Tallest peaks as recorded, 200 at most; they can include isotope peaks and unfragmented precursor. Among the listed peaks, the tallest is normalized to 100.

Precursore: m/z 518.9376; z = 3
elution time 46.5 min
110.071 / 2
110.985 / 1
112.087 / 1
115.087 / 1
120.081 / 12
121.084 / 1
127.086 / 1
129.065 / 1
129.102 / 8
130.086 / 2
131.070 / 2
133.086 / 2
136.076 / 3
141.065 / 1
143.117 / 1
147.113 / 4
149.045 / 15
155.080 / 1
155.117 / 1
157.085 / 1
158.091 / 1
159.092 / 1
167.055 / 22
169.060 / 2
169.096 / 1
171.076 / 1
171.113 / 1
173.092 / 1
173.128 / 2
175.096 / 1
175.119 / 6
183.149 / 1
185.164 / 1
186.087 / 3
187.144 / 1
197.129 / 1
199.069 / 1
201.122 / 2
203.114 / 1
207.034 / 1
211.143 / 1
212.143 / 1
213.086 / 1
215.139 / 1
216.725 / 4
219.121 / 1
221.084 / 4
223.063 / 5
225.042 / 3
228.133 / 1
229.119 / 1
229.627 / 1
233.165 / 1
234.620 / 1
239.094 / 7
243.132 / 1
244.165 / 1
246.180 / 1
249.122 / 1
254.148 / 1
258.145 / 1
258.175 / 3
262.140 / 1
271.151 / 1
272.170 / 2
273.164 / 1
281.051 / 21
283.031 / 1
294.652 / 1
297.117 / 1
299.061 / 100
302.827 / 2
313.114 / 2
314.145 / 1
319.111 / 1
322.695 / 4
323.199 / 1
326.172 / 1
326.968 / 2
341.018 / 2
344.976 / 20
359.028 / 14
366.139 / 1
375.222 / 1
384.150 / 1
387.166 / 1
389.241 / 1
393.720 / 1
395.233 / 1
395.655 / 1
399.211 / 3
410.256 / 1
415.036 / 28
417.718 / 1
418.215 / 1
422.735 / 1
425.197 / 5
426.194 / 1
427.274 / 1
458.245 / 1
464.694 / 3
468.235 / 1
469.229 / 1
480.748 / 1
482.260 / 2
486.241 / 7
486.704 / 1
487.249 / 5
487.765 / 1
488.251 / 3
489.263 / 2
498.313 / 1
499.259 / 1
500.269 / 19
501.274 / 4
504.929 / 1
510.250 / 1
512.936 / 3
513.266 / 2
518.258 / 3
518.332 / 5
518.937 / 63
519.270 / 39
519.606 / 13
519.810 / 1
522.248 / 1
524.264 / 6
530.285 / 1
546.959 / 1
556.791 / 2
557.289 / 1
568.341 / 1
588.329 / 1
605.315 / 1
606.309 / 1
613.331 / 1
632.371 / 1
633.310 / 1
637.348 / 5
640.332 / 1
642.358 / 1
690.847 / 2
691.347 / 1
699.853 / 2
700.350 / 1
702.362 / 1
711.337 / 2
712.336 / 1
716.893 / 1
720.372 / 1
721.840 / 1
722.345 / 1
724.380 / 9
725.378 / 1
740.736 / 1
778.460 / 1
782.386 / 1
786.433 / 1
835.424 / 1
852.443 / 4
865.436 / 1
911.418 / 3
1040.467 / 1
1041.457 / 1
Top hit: (pyro)-QSNLREAEEALRR - fairly high, 90%
Calculated monoisotopic mass: 1553.7910 Da | Precursor error: -0.0 ppm | Explained intensity: 25% | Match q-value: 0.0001 | Protein: Transcription initiation factor TFIID subunit 5 (Taf5, Q8C092) | Position in protein: 107-119
Ion assignments:
| m/z | ion |
|---|---|
| 175.12 | y1 |
| 258.18 | y4^2+ |
| 322.70 | y5^2+ |
| 422.74 | y7^2+ |
| 199.07 | b2 |
| 313.11 | b3 |
| 426.19 | b4 |
| 711.34 | b6 |
| 782.39 | b7 |
| 911.42 | b8 |
| 1040.47 | b9 |
| 690.85 | b12^2+ |
| 158.09 | y1-17 |
| 427.27 | y3-17 |
| 498.31 | y4-17 |
| 556.79 | y9-17^2+ |
| 613.33 | y10-17^2+ |
| 171.08 | a2 |
| 512.94 | prec-18^3+ |
| 518.94 | prec^3+ |
| 112.09 | imm R-17 |
| 323.20 | y5^2+ M+1 |
| 513.27 | prec-18^3+ M+1 |
| 519.27 | prec^3+ M+1 |
| 519.61 | prec^3+ M+2 |
| 557.29 | y9-17^2+ M+1 |
| 691.35 | b12^2+ M+1 |
| 712.34 | b6 M+1 |

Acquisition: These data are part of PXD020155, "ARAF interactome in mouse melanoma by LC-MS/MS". Source species: Mus musculus. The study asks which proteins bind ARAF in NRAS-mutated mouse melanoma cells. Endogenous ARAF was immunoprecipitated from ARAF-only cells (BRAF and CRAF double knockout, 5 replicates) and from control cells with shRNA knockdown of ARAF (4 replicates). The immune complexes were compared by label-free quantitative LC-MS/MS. Recorded for this sample: strain: NRAS-mutated mouse melanoma cells; material: cultured melanoma cells; medium: HAM F-12 with 10% fetal bovine serum; extract: anti-ARAF immunoprecipitation, on-bead tryptic digest. The peptides come from proteins digested with trypsin. Run on Q Exactive HF-X, fragmented with HCD.